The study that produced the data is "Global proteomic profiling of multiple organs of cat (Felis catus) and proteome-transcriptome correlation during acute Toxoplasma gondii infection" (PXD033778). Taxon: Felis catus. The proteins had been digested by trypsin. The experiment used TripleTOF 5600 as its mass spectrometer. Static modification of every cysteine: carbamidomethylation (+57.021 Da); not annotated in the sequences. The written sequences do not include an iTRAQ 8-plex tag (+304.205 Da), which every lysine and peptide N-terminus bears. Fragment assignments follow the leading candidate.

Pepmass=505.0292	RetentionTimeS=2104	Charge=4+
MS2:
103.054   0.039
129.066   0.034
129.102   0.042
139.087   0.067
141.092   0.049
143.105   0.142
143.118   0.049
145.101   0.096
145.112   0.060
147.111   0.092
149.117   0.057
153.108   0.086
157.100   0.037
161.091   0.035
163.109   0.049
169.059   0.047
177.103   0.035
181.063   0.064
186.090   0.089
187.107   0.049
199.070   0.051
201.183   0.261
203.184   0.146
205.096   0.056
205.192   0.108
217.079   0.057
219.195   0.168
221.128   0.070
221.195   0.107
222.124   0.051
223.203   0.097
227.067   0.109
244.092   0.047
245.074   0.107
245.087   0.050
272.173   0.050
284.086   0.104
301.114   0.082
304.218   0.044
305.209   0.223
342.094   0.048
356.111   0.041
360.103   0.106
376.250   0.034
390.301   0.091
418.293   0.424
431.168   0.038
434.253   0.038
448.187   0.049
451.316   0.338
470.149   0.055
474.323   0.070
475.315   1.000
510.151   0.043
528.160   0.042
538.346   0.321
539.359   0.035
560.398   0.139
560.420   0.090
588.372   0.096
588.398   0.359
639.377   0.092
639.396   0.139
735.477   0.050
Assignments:
451.316 y1 +K
538.346 y2 +S
639.396 y3 +T
418.293 b1 +I
475.315 b2 +G
588.398 b3 +I
735.477 b4 +F
390.301 a1
560.398 a3
177.103 int FG-28
205.096 int FG
217.079 int DE-28
227.067 int DE-18
244.092 int QD
245.074 int DE
301.114 int GQD
360.103 int DED
305.209 intact tag
Candidate peptides:
* IGIFGQDEDVTSK, secure
Backbone bonds with an ion: 7 of 12; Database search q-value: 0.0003; Species: Felis catus; Order not shown by the fragments: G5-V10